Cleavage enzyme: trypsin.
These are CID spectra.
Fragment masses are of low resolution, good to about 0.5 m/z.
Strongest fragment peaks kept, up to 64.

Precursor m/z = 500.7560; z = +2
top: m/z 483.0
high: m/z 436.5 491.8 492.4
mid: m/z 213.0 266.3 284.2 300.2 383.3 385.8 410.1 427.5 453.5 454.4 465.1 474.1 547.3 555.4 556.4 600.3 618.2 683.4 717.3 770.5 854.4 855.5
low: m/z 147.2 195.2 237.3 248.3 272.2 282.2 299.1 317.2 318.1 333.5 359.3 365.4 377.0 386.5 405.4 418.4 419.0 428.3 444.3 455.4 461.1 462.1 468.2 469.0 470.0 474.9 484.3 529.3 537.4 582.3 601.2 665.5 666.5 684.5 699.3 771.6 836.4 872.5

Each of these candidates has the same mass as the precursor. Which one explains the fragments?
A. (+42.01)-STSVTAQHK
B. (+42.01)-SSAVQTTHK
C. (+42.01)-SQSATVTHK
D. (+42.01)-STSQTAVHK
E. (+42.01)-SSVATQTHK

D fits best. b and y ions matched in the spectrum: 11 for A, 6 for B, 7 for C, 15 for D and 6 for E.

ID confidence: 99%
Peaks accounted for: 147.2 = y1, 284.2 = y2, 383.3 = y3, 555.4 = y5, 683.4 = y6, 770.5 = y7, 385.8 = y7++, 436.5 = y8++, 547.3 = b5, 618.2 = b6, 717.3 = b7, 854.4 = b8, 266.3 = y2-H2O, 537.4 = y5-H2O, 665.5 = y6-H2O, 666.5 = y6-NH3, 300.2 = b3-H2O, 529.3 = b5-H2O, 600.3 = b6-H2O, 699.3 = b7-H2O, 491.8 = prec-H2O++, 556.4 = y5 isotope, 684.5 = y6 isotope, 771.6 = y7 isotope, 855.5 = b8 isotope